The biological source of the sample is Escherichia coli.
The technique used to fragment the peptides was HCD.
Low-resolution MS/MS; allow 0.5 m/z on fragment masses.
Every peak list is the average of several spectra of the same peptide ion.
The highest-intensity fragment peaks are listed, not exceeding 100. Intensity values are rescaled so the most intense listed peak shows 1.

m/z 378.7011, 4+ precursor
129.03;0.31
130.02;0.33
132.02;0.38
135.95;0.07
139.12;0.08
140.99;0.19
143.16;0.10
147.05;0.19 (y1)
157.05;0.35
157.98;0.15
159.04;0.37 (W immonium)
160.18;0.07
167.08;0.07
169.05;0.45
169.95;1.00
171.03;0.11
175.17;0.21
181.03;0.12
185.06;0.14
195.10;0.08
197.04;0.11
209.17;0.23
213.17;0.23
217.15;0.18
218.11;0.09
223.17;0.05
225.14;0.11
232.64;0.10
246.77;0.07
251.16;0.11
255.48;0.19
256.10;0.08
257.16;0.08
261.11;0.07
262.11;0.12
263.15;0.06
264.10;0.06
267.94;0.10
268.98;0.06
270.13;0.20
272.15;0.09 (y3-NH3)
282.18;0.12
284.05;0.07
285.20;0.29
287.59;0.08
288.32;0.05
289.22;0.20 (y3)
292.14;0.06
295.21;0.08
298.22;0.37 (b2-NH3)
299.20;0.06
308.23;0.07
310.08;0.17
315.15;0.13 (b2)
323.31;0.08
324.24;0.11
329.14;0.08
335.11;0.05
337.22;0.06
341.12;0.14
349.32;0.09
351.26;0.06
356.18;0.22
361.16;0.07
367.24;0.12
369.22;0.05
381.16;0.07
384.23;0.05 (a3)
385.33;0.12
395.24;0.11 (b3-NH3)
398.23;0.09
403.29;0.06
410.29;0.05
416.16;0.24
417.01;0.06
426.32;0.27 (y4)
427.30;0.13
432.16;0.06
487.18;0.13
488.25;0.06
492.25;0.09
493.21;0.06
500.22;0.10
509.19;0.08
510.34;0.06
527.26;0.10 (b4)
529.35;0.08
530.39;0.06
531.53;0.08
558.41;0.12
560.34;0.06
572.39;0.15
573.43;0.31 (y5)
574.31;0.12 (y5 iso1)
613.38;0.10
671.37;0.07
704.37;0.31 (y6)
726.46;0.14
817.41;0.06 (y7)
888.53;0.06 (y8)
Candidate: WKPDPALMFHAAK - 0.99
Elemental formula: C72H106N18O16S
Backbone bonds with an ion: 9 of 12
Source protein: 6-phosphogluconate phosphatase (yieH, P31467)